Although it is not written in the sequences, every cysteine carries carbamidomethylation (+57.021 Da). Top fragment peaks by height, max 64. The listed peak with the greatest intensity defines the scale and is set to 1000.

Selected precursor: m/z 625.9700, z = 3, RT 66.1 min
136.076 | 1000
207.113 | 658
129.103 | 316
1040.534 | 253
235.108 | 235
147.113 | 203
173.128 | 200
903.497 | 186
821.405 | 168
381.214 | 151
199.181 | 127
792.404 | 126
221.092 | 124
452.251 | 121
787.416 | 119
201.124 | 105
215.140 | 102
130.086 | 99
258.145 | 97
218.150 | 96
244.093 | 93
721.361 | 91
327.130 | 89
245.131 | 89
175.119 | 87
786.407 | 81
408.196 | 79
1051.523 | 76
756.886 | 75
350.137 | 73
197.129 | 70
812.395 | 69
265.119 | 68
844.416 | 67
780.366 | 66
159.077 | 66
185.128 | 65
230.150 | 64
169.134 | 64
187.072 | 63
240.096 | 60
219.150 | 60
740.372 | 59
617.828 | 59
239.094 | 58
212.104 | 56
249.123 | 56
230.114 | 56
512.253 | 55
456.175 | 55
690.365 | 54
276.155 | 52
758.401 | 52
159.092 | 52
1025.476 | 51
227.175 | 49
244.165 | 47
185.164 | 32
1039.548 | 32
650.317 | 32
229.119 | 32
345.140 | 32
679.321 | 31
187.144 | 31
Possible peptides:
* AYEDQTKPVLEYYQ(+0.98)K (prob. 0.90)
PTMs: deamidation on Q14; Chemical formula: C86H126N18O29; Calculated monoisotopic mass: 1874.8938 Da; Matched intensity: 56%; Protein: GTP:AMP phosphotransferase AK3, mitochondrial (AK3, Q9UIJ7); Position in protein: 175-189; Species: Homo sapiens; Order taken from the database: A1-Y2, D4-K7, P8-V9, L10-Y13
Fragment ions:
* 129.10 = y1-H2O
* 130.09 = y1-NH3
* 136.08 = Imm-Y
* 147.11 = y1
* 169.13 = int. PV-CO
* 197.13 = int. PV
* 207.11 = a2
* 212.10 = int. QT-H2O
* 230.11 = int. QT
* 230.15 = int. TK
* 235.11 = b2
* 244.09 = int. DQ
* 258.15 = y2-H2O
* 276.16 = y2
* 327.13 = int. DQT-H2O
* 345.14 = int. DQT
* 456.18 = int. EYY
* 512.25 = y8-NH3(2+)
* 690.37 = y11-H2O(2+)
* 756.89 = y12(2+)
* 812.40 = y13-H2O(2+)
* 821.41 = y13(2+)
* 844.42 = y6
* 1040.53 = y8

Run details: Taxon: Homo sapiens. Conditions of this sample: strain: UT-7; material: cultured cells; fraction: SCX fraction 2; method: Q Exactive, label-free. The proteins had been digested by trypsin. Fragmentation = HCD.